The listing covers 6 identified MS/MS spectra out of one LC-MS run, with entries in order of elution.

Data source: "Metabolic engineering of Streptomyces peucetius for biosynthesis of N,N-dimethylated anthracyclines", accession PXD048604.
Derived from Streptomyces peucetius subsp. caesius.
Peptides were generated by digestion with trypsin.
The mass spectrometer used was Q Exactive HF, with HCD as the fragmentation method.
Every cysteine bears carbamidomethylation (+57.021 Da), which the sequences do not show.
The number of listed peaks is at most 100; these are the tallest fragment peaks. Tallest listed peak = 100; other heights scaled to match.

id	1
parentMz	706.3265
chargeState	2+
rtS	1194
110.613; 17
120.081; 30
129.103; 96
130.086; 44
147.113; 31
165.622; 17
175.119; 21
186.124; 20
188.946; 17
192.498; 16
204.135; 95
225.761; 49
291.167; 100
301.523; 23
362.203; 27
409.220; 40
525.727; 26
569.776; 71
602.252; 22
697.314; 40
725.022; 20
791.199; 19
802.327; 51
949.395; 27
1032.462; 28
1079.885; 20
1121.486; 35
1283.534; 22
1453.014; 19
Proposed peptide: ASDGRDAEFTASGK (prob. 99%)
Calculated mass: 1410.6375 Da
Error: +0.6 ppm
Share of listed intensity explained: 69%
Cleavages seen: 8 of 13
Interpreted peaks:
y3	291.17
y1-H2O	129.10
y2	204.14
y11^2+	569.78
b8	802.33
y1-NH3	130.09
precursor-H2O^2+	697.31
b11	1121.49
y1	147.11
F immonium	120.08
y4	362.20
b9	949.40
b10^2+	525.73
b6	602.25
y2-H2O	186.12

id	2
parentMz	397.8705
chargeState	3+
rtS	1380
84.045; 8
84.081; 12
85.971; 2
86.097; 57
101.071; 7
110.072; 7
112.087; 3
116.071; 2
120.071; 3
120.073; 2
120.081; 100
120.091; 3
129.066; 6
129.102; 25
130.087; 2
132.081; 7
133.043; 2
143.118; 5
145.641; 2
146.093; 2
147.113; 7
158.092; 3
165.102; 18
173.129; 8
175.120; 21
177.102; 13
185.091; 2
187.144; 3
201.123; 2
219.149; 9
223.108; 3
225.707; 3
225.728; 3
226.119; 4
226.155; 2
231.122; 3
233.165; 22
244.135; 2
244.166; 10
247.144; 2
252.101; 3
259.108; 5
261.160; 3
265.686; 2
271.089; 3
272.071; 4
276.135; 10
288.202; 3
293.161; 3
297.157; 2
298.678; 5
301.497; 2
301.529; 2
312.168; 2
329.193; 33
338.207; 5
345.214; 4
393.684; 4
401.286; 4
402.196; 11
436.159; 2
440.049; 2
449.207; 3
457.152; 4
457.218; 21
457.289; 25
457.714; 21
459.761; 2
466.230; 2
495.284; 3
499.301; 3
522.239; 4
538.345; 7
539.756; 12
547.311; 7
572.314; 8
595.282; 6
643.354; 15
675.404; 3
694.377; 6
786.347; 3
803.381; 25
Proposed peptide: LFQCADKPGR (prob. 99%)
Calculated mass: 1190.5866 Da
Error: +2.5 ppm
Share of listed intensity explained: 65%
Cleavages seen: 8 of 9
Interpreted peaks:
F immonium	120.08
L/I immonium	86.10
y3	329.19
y7	803.38
y4	457.29
a2	233.17
y8-H2O^2+	457.22
y8-NH3^2+	457.71
y1	175.12
y3^2+	165.10
y6	643.35
y9^2+	539.76
K-NH3 immonium	84.08
y7^2+	402.20
int. FQ	276.14
Q-NH3 immonium	84.05
y5	572.31
Q immonium	101.07
y7-NH3^2+	393.68
y7-NH3	786.35
b2	261.16
R-NH3 immonium	112.09
y1-NH3	158.09
y8^2+	466.23
y3-NH3	312.17
C(cam) immonium	133.04
int. KP	226.16

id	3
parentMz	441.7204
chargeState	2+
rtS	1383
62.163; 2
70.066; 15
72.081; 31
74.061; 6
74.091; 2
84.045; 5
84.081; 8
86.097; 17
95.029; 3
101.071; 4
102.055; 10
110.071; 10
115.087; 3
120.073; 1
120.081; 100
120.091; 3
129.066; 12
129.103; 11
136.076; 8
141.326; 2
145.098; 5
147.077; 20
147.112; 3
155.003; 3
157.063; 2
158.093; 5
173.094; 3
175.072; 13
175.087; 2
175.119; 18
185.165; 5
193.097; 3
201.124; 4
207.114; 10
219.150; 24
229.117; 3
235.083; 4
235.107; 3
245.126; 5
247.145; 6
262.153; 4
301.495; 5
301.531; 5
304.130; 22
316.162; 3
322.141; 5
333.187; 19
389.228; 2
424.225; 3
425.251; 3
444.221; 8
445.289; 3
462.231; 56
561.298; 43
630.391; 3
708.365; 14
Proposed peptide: SSFVEASR (prob. 99%)
Calculated mass: 881.4243 Da
Error: +2.2 ppm
Share of listed intensity explained: 73%
Cleavages seen: 6 of 7
Interpreted peaks:
F immonium	120.08
y4	462.23
y5	561.30
V immonium	72.08
int. FV-CO	219.15
b3-H2O	304.13
a2	147.08
y3	333.19
y1	175.12
y6	708.37
b2	175.07
E immonium	102.06
int. SF-CO	207.11
y4-H2O	444.22
int. FV	247.15
E-H2O immonium	84.05
y1-NH3	158.09
y2-NH3	245.13
b3	322.14
y2	262.15
int. VE-CO	201.12
y3-NH3	316.16
int. SF	235.11
int. VE	229.12
b2-H2O	157.06

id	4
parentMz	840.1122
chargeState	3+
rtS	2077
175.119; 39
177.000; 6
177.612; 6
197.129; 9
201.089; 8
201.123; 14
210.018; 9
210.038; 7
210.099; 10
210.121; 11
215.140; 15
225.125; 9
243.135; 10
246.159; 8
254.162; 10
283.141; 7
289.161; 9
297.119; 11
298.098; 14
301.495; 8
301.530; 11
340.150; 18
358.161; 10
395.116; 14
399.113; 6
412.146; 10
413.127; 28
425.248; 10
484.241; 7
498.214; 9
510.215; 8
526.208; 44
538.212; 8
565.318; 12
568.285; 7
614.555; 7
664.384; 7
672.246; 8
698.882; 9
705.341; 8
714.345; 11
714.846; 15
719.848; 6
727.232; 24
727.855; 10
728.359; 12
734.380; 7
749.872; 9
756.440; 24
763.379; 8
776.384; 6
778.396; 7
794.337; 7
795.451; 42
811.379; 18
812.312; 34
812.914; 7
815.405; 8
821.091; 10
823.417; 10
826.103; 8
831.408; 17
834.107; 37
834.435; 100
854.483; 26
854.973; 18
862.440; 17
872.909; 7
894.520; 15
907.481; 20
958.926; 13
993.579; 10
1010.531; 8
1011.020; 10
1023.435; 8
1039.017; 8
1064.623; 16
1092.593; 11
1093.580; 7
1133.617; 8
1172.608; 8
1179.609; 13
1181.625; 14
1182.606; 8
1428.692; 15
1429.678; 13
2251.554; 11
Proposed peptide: RPQGEQDRSSLAEAVVPAQGPVAR (prob. 99%)
Calculated mass: 2517.3048 Da
Error: +4.0 ppm
Share of listed intensity explained: 38%
Cleavages seen: 13 of 23
Interpreted peaks:
precursor-NH3^3+	834.44
y8	795.45
y1	175.12
precursor-H2O^3+	834.11
y17^2+	854.48
b7	811.38
b16^2+	862.44
y11	1064.62
y9	894.52
y23^2+	1181.63
b13^2+ M+1	728.36
y4-NH3	425.25
b13^2+	727.86
b2	254.16
y10	993.58
b19^2+	1010.53
y2	246.16
b23^2+	1172.61
b20^2+	1039.02
b14^2+	763.38
b15^2+	812.91
b5	568.29
b8^2+	484.24
b7-NH3	794.34
int. PQG	283.14

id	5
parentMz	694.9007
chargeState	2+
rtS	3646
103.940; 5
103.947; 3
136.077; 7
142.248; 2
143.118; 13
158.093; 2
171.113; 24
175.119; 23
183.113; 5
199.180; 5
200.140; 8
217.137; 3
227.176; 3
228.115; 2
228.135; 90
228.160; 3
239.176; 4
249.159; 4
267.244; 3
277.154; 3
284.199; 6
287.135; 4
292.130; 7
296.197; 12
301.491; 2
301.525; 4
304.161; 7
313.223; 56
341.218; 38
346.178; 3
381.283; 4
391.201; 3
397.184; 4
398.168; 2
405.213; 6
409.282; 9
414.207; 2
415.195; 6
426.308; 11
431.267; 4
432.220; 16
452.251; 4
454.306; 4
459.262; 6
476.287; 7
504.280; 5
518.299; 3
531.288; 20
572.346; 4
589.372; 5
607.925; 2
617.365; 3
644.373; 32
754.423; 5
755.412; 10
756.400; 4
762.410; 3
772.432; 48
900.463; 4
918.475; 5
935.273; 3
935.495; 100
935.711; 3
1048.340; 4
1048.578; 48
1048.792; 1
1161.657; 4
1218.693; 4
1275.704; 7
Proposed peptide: LGGLLYQLVQER (prob. 99%)
Calculated mass: 1387.7823 Da
Error: +3.2 ppm
Share of listed intensity explained: 84%
Cleavages seen: 11 of 11
Interpreted peaks:
y7	935.50
b3	228.14
a4	313.22
y6	772.43
y8	1048.58
b4	341.22
y5	644.37
b2	171.11
y1	175.12
y4	531.29
y3	432.22
a2	143.12
a5	426.31
y6-NH3	755.41
a3	200.14
int. YQ	292.13
y2	304.16
Y immonium	136.08
y11	1275.70
int. GLL	284.20
int. LYQ	405.21
y3-NH3	415.20
int. LL-CO	199.18
y6-H2O	754.42
a6	589.37
int. YQLV	504.28
y7-NH3	918.48
int. LY-CO	249.16
b5	454.31
y10	1218.69
y2-NH3	287.14
y9	1161.66
int. LY	277.15
b6	617.37
int. LL	227.18
int. LLYQ	518.30
y3-H2O	414.21
y1-NH3	158.09

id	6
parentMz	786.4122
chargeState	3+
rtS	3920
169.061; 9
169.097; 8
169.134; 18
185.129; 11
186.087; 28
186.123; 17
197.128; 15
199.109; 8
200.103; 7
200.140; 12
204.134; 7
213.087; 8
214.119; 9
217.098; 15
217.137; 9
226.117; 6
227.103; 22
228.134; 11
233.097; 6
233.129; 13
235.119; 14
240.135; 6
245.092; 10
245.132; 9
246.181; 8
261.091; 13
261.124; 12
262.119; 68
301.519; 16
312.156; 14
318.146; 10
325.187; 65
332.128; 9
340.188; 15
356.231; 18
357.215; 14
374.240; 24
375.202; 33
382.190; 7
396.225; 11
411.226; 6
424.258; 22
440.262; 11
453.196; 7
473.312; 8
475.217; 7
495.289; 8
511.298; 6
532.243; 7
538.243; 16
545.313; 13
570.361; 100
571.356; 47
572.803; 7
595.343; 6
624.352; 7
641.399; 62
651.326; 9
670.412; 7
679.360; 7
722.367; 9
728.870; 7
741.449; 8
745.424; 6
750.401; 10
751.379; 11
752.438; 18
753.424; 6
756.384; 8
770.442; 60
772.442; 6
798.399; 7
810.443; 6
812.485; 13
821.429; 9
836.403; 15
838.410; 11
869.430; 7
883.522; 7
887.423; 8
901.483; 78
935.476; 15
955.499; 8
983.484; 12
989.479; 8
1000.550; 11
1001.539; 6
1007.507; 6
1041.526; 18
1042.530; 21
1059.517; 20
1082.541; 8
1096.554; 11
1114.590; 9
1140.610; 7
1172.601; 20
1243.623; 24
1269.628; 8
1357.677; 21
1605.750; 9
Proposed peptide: FNLFPHMTALANVMEAPVQVK (prob. 99%)
Calculated mass: 2356.2072 Da
Error: +3.2 ppm
Share of listed intensity explained: 62%
Cleavages seen: 15 of 20
Interpreted peaks:
y5	570.36
y8	901.48
b2	262.12
int. PVQ	325.19
y6	641.40
y7	770.44
b3	375.20
int. AN	186.09
y3	374.24
b11	1243.62
int. PVQV	424.26
b12	1357.68
b9	1059.52
b10	1172.60
int. PV-CO	169.13
y7-H2O	752.44
y3-H2O	356.23
int. NV-CO	186.12
int. PHMTA	538.24
int. PV	197.13
y3-NH3	357.22
int. PH	235.12
int. ME	261.09
int. NL-CO	200.14
b18-H2O^2+	983.48
int. AL	185.13
int. APVQ	396.23
int. NL	228.13
y9	1000.55
b2-NH3	245.09
int. PHMTAL	651.33
int. NV	214.12
y10	1114.59
int. MEA	332.13
y2	246.18
int. AP	169.10
b6	756.38
b7	887.42
y4	473.31
b13^2+	728.87
int. FPH	382.19
int. MT	233.10